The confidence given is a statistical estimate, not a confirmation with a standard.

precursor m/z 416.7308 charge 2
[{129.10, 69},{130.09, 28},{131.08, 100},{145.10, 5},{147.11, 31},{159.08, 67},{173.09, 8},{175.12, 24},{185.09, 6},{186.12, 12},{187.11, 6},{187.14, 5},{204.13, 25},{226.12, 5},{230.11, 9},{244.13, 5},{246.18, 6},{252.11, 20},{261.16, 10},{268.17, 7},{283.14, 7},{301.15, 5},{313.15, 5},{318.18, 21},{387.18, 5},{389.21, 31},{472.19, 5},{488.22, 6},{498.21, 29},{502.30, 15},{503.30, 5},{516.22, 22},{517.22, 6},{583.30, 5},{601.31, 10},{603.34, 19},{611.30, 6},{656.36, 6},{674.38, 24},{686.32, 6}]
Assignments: y1 +K at 147.11, y2 +N at 261.16, y3 +G at 318.18, y4 +A at 389.21, y5 +L at 502.30, y6 +T at 603.34, y7 +A at 674.38, b2 +SA at 159.08, b3 +A at 230.11, y1-H2O at 129.10, y1-NH3 at 130.09, y2-NH3 at 244.13, y3-NH3 at 301.15, b4-H2O at 313.15, a2 at 131.08, int. AT-CO at 145.10, int. AT at 173.09
Possible peptides: {"SAATLAGNK": "99%"}
Modifications: none
Calculated mass: 831.4450 Da
Error: +2.4 ppm
Explained intensity: 66%
Bonds covered: 7 of 8
Protein: MIR domain-containing protein (CHLRE_16g665450v5, A0A2K3CTW4)
Position in protein: 1212-1220
Residues whose order the peaks leave open: S1-A2

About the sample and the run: The specimen is from Chlamydomonas reinhardtii. Sample details: strain: 21gr (CC-1690, mt+); genotype: wild type; material: cilia. Protease for the digest: trypsin. Acquisition: HCD on Q Exactive HF.